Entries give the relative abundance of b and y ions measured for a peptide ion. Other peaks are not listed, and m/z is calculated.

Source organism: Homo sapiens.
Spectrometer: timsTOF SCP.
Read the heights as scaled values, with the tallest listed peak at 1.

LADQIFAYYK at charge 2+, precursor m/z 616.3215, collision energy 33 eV
mass:310.176 int:1.000 annotation:y2, mass:428.214 int:0.181 annotation:b4, mass:473.239 int:0.759 annotation:y3, mass:541.298 int:0.655 annotation:b5
mass:544.277 int:0.604 annotation:y4, mass:691.345 int:0.457 annotation:y5, mass:759.404 int:0.293 annotation:b7, mass:804.429 int:0.526 annotation:y6
mass:932.488 int:0.414 annotation:y7, mass:1047.515 int:0.095 annotation:y8, mass:1118.552 int:0.405 annotation:y9

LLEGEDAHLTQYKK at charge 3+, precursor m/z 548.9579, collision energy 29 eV
mass:227.175 int:0.417 annotation:b2, mass:275.208 int:0.243 annotation:y2, mass:438.271 int:0.336 annotation:y3, mass:459.264 int:0.425 annotation:y7++
mass:494.782 int:0.386 annotation:y8++, mass:552.296 int:0.440 annotation:y9++, mass:616.817 int:0.324 annotation:y10++, mass:645.328 int:1.000 annotation:y11++
mass:667.377 int:0.178 annotation:y5, mass:709.849 int:0.375 annotation:y12++, mass:766.391 int:0.599 annotation:y13++, mass:780.461 int:0.120 annotation:y6
mass:917.520 int:0.147 annotation:y7, mass:988.557 int:0.170 annotation:y8

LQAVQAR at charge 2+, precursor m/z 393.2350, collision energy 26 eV
mass:246.156 int:0.154 annotation:y2, mass:313.187 int:0.167 annotation:b3, mass:374.215 int:0.289 annotation:y3, mass:473.283 int:0.181 annotation:y4
mass:544.320 int:1.000 annotation:y5, mass:672.379 int:0.186 annotation:y6

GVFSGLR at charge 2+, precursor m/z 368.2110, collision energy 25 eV
mass:288.203 int:0.268 annotation:y2, mass:345.224 int:0.271 annotation:y3, mass:391.198 int:0.291 annotation:b4, mass:432.257 int:0.648 annotation:y4
mass:448.219 int:0.268 annotation:b5, mass:561.303 int:0.236 annotation:b6, mass:579.325 int:1.000 annotation:y5

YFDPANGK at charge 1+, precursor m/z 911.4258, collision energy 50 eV
mass:311.139 int:0.284 annotation:b2, mass:318.177 int:0.568 annotation:y3, mass:389.214 int:0.769 annotation:y4, mass:426.166 int:1.000 annotation:b3
mass:486.267 int:0.832 annotation:y5, mass:523.219 int:0.400 annotation:b4, mass:594.256 int:0.874 annotation:b5, mass:601.294 int:0.463 annotation:y6
mass:708.299 int:0.600 annotation:b6

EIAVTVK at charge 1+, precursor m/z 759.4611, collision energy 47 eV
mass:243.134 int:0.487 annotation:b2, mass:246.181 int:0.798 annotation:y2, mass:314.171 int:0.773 annotation:b3, mass:347.229 int:1.000 annotation:y3
mass:413.239 int:0.748 annotation:b4, mass:446.297 int:0.790 annotation:y4, mass:514.287 int:0.462 annotation:b5, mass:517.334 int:0.496 annotation:y5
mass:613.356 int:0.513 annotation:b6, mass:630.419 int:0.714 annotation:y6

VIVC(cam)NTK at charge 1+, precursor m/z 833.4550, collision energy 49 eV
mass:312.228 int:0.599 annotation:b3, mass:362.203 int:0.644 annotation:y3, mass:472.259 int:0.458 annotation:b4, mass:522.234 int:0.599 annotation:y4
mass:586.302 int:0.306 annotation:b5, mass:621.302 int:1.000 annotation:y5, mass:687.349 int:0.427 annotation:b6, mass:734.387 int:0.408 annotation:y6

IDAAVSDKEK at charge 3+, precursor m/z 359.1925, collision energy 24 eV
mass:300.155 int:0.220 annotation:b3, mass:404.250 int:0.369 annotation:y3, mass:424.230 int:0.513 annotation:y8++, mass:481.743 int:0.123 annotation:y9++
mass:519.277 int:0.097 annotation:y4, mass:606.309 int:1.000 annotation:y5, mass:705.378 int:0.338 annotation:y6, mass:776.415 int:0.369 annotation:y7
mass:847.452 int:0.154 annotation:y8

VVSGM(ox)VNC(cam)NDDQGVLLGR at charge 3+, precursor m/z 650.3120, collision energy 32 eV
mass:286.176 int:0.599 annotation:b3, mass:345.224 int:0.636 annotation:y3, mass:458.309 int:0.722 annotation:y4, mass:490.233 int:0.420 annotation:b5
mass:543.781 int:0.685 annotation:y10++, mass:557.377 int:0.703 annotation:y5, mass:589.301 int:0.136 annotation:b6, mass:614.398 int:1.000 annotation:y6
mass:623.796 int:0.666 annotation:y11++, mass:703.344 int:0.586 annotation:b7, mass:742.457 int:0.463 annotation:y7, mass:857.484 int:0.525 annotation:y8
mass:863.375 int:0.500 annotation:b8, mass:875.896 int:0.333 annotation:y16++, mass:1086.554 int:0.333 annotation:y10, mass:1092.445 int:0.339 annotation:b10
mass:1207.472 int:0.290 annotation:b11

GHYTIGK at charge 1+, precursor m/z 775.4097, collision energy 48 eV
mass:195.088 int:0.084 annotation:b2, mass:317.218 int:0.645 annotation:y3, mass:358.151 int:0.748 annotation:b3, mass:418.266 int:0.598 annotation:y4
mass:459.199 int:0.916 annotation:b4, mass:572.283 int:0.813 annotation:b5, mass:581.329 int:0.860 annotation:y5, mass:629.304 int:0.710 annotation:b6
mass:718.388 int:1.000 annotation:y6

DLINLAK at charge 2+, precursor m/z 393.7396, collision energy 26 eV
mass:218.150 int:0.285 annotation:y2, mass:331.234 int:0.385 annotation:y3, mass:445.277 int:1.000 annotation:y4, mass:456.245 int:0.514 annotation:b4
mass:558.361 int:0.650 annotation:y5, mass:569.329 int:0.486 annotation:b5, mass:671.445 int:0.309 annotation:y6